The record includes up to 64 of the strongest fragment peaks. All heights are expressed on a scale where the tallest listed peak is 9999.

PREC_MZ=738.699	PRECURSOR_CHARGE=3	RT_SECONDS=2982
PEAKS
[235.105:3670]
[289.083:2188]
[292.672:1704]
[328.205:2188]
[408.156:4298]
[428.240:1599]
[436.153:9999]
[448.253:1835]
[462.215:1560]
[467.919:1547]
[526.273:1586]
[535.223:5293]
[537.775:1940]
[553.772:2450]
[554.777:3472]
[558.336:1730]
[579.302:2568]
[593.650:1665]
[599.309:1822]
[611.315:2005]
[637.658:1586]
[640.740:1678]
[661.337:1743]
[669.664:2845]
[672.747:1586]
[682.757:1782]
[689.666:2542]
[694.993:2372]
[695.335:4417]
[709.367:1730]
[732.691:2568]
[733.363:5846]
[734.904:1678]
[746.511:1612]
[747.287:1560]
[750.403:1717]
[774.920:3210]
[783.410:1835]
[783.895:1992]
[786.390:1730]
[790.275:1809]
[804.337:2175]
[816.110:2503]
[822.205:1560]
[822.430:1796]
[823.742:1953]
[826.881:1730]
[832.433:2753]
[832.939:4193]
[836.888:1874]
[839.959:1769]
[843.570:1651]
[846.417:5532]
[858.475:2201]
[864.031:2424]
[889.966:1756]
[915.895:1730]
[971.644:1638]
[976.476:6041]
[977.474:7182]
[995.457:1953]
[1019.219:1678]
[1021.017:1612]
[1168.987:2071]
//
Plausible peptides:
- (ac)-MDFVMKQALGGATKDMGKML (prob. 99%)
Elemental formula: C95H160N24O28S4
Monoisotopic mass: 2213.0717 Da
Explained intensity: 38%
Bonds covered: 12 of 19
Taxon: Mus musculus
Interpreted peaks: {"b2": 289.083, "a3": 408.156, "b3": 436.153, "y4": 448.253, "y10(2+)": 526.273, "b4": 535.223, "b9(2+)": 553.772, "y11(2+)": 554.777, "y5": 579.302, "y17(3+)": 593.650, "y12(2+)": 611.315, "precursor-18(3+)": 732.691, "y15(2+)": 774.920, "y7": 822.430, "y17(2+)": 889.966, "b18(2+)": 976.476, "y9-17": 977.474, "y19(2+)": 1021.017}

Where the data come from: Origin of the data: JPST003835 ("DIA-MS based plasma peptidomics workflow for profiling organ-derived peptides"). Sample from Mus musculus. Recorded for this sample: material: cerebellum; extract: endogenous peptide extract. There was no protease digestion in this experiment. Instrument of acquisition: timsTOF HT.